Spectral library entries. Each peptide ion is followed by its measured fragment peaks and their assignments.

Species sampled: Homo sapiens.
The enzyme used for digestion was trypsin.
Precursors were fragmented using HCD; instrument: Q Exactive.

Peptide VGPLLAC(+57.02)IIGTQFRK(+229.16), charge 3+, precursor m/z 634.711
120.081,36.1 <F immonium>
133.043,7.3 <C(cam) immonium>
136.076,22.2
155.082,31.3
159.092,6.7
175.119,7.4
183.150,54.7
199.181,6.3
201.124,7.0
211.145,32.5
213.088,9.1
225.161,11.0
230.171,77.5 <tag ion>
232.076,25.9
240.171,14.2
246.128,18.2
248.181,20.1
250.119,16.0
254.150,35.9 <b3>
268.166,25.6 <internal GPL>
274.122,9.0
278.114,12.4
284.124,7.0
324.229,10.0 <internal PLL>
339.239,12.4
345.160,25.1 <internal LAC(+57.02)>
353.256,11.3
365.238,10.8
376.276,64.2 <y1>
377.240,16.1
393.141,8.4
407.302,7.0
463.309,35.1
473.330,44.2
483.290,13.7 <y6++>
524.308,6.4
539.833,24.7 <y7++>
596.377,24.8 <y8++>
598.414,6.7
621.346,7.8
626.372,31.7
644.394,8.7
653.351,15.4
662.422,7.5 <y3-NH3>
676.391,54.4 <y9++>
692.383,6.7
711.410,6.7
711.910,100.0 <y10++>
722.372,8.8
737.407,9.1
740.385,16.0
754.434,10.8
768.452,53.0 <y11++>
824.995,17.7 <y12++>
948.549,22.1 <y6-NH3>
965.576,33.0 <y6>
1059.501,9.0
1060.505,9.4
1061.631,8.8 <y7-NH3>
1065.550,6.4
1078.656,15.0 <y7>
1193.646,14.5
1264.686,25.9
1377.772,14.1
How sure: very strong

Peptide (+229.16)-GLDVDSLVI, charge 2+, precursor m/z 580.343
132.102,4.9 <y1>
173.129,1.4
185.056,4.3
185.165,3.8
215.103,2.5 <internal DV>
230.171,6.0 <tag ion>
231.171,9.1 <y2>
284.125,1.4
284.687,2.9
287.192,5.8 <b1>
343.256,1.0
372.281,4.8 <a2>
400.277,9.8 <b2>
417.303,1.4
443.319,2.6
456.340,2.2
515.304,75.7 <b3>
586.374,1.0 <a4>
614.373,24.8 <b4>
631.400,3.8
657.414,3.4
728.399,3.7
729.400,99.0 <b5>
755.491,1.1
756.488,1.1
770.428,1.0
772.442,2.6
786.418,1.3
787.426,1.4
788.437,23.8 <a6>
797.423,1.4
798.421,77.8 <b6-H2O>
815.431,3.4
816.349,1.0
816.432,100.0 <b6>
883.512,5.1
899.508,1.1
901.522,16.3 <a7>
911.506,9.6 <b7-H2O>
929.516,13.0 <b7>
996.515,1.0
How sure: very strong

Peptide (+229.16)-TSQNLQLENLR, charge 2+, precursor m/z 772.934
158.092,4.8 <y1-NH3>
173.149,5.4
175.119,27.6 <y1>
186.153,3.6
188.159,4.5
200.140,3.8 <internal NL-CO>
228.134,4.5 <internal NL>
230.170,51.1 <tag ion>
244.092,3.7 <internal EN>
248.180,16.0
271.176,2.9 <y2-NH3>
279.683,3.0
287.192,11.6
288.203,4.2 <y2>
303.224,20.4 <a1>
317.498,2.8
330.141,3.1 <internal SQN>
331.218,21.1 <b1>
339.166,3.9 <internal LEN-H2O>
357.177,7.1 <internal LEN>
370.810,2.8
376.276,4.3
385.220,7.1 <y3-NH3>
387.221,5.0
390.255,3.3 <a2>
402.246,16.7 <y3>
407.642,3.2
411.007,3.0
418.251,11.1 <b2>
444.299,3.5
451.251,4.4
466.920,3.1
479.802,4.3
504.744,3.2
531.288,3.7 <y4>
546.308,16.1 <b3>
578.817,3.2
598.324,3.5
632.356,4.0 <a4>
644.370,4.4 <y5>
660.350,32.0 <b4>
745.440,13.3
750.925,3.6
754.411,3.6
763.928,11.3 <precursor-H2O++>
764.422,13.8 <precursor-NH3++>
867.491,3.3
873.505,6.5 <a6>
885.514,4.0 <y7>
901.497,30.4 <b6>
927.444,3.8
982.525,4.6 <y8-NH3>
999.559,4.6 <y8>
1014.584,4.4 <b7>
1105.588,3.8
1110.594,4.9 <y9-NH3>
1214.644,20.2 <y10>
1257.669,6.3 <b9>
1315.693,12.7
1372.722,5.4
1373.706,6.3
1374.679,4.2
1386.729,32.0
1390.739,100.0
How sure: very strong

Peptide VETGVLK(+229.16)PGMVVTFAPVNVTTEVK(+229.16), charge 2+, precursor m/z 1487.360
138.055,4.8
176.160,1.9
188.160,2.6
201.124,2.1 <a2>
229.118,2.4 <b2>
229.167,2.5
230.170,100.0 <tag ion>
258.145,2.3 <internal TGV>
286.123,5.1 <internal PGM>
311.172,8.5 <internal PVN>
313.244,15.0
330.271,2.2
357.195,1.9
369.177,3.0 <b4-H2O>
376.276,39.8 <y1>
382.245,2.2
385.190,8.5 <internal PGMV>
386.260,7.9
387.187,5.5 <b4>
410.240,2.8 <internal PVNV>
456.265,2.1
458.261,2.5 <a5>
471.350,6.1 <internal LK(+229.16)>
475.345,23.6 <y2>
484.260,2.9 <internal PGMVV>
486.256,5.0 <b5>
567.298,2.1
604.386,15.9 <y3>
700.494,3.6
705.436,15.2 <y4>
728.487,7.4
788.472,2.4 <y5-H2O>
803.414,6.3
806.485,19.8 <y5>
807.478,4.7
855.535,2.1
857.531,1.9
905.554,6.3 <y6>
928.604,23.1 <a7>
939.590,2.1
956.598,92.5 <b7>
1019.595,10.6 <y7>
1089.624,2.7
1188.183,2.6 <y18++>
1188.692,7.4
1197.687,1.9
1198.703,2.0
1215.714,30.8 <y9>
1241.716,6.3 <b10>
1286.748,12.7 <y10>
1340.776,5.8 <b11>
1373.804,2.2
1433.821,4.5 <y11>
1439.850,5.4 <b12>
1534.868,5.4 <y12>
1540.901,2.5 <b13>
1541.903,2.7 <b13 13C>
1633.932,4.6 <y13>
1687.955,2.0 <b14>
1759.012,8.8 <b15>
2018.126,11.5 <y17>
2019.112,17.3
2708.685,1.9
2871.980,8.0
How sure: very strong

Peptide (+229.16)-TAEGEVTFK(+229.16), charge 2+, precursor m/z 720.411
120.081,5.0 <F immonium>
158.092,3.1
173.150,13.7
175.119,17.5
176.160,4.4
186.153,3.7
188.160,5.6
229.167,3.4
230.170,100.0 <tag ion>
248.181,10.4
293.016,3.0
303.222,9.5 <a1>
305.160,4.6
331.218,28.8 <b1>
345.197,12.3
374.259,7.8 <a2>
376.275,34.3 <y1>
402.254,21.4 <b2>
477.907,3.3
503.300,4.9 <a3>
523.344,23.0 <y2>
531.299,27.9 <b3>
536.269,3.1
588.318,3.7 <b4>
606.380,3.7 <y3-H2O>
624.391,40.5 <y3>
636.319,3.7
646.331,10.5
653.338,4.2
688.361,5.7
688.858,42.8
692.372,14.5
698.396,10.7
711.407,4.7 <precursor-H2O++>
713.345,4.1
717.362,52.0 <b5>
723.458,20.9 <y4>
749.350,10.7
764.377,4.5
808.884,3.7
816.431,26.9 <b6>
852.499,3.2 <y5>
873.447,4.6
878.397,6.6
899.466,3.9 <b7-H2O>
909.526,19.5 <y6>
917.475,18.2 <b7>
924.336,3.5
1006.453,6.3
1032.521,12.8
1058.583,3.8
1064.551,4.9 <b8>
1082.556,5.1
1096.526,6.2
1109.601,10.9 <y8>
1125.566,4.0
1210.657,14.6
1218.580,10.9
1221.596,4.9
1267.688,5.5
1281.688,15.5
1282.688,31.3
1284.702,25.2
1285.701,29.8
How sure: very strong